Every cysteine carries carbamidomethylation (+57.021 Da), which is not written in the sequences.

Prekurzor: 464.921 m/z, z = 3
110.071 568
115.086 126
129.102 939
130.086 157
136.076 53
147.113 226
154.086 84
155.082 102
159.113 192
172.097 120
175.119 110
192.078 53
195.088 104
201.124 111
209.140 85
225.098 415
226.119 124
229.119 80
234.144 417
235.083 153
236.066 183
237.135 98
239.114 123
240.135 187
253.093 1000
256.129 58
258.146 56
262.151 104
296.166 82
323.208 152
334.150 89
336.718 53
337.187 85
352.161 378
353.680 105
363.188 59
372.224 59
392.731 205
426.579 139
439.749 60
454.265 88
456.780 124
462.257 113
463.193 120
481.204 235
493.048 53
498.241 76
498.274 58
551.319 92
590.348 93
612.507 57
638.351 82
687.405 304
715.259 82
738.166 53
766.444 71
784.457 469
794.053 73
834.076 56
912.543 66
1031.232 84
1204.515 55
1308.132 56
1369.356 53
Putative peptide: N[+0.9840]HVEKPPKVESK
Est. probability: 0.99
Other contenders: none in contention
Modifications: deamidation on N1 | Calculated monoisotopic mass: 1391.7409 Da | Observed mass: 1391.741 Da
Assigned peaks: y1 147.113 | y2 234.144 | y3 363.188 | y4 462.257 | y5 590.348 | y6 687.405 | y7 784.457 | y7++ 392.731 | y8++ 456.780 | y11+++ 426.579 | b2 253.093 | b3 352.161 | b4 481.204 | b6++ 353.680 | y1-H2O 129.102 | y1-NH3 130.086 | y7-H2O 766.444 | b2-H2O 235.083 | b2-NH3 236.066 | b3-H2O 334.150 | b4-H2O 463.193 | a2 225.098 | int VE-CO 201.124 | int HV-CO 209.140 | int VE 229.119 | int HV 237.135 | int EK-H2O 240.135 | int EK 258.146 | int KPP 323.208 | int VEKP 454.265 | int PPKVE 551.319 | int PPKVES 638.351 | immonium H 110.071

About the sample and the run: Species sampled: Homo sapiens. Recorded for this sample: clinical group: histologically normal; time: adult; material: spinal cord; extract: basic reversed-phase peptide fractionation; method: basic reversed-phase fractionation, LTQ Orbitrap Elite; fraction: 15. Fragmentation mode: HCD.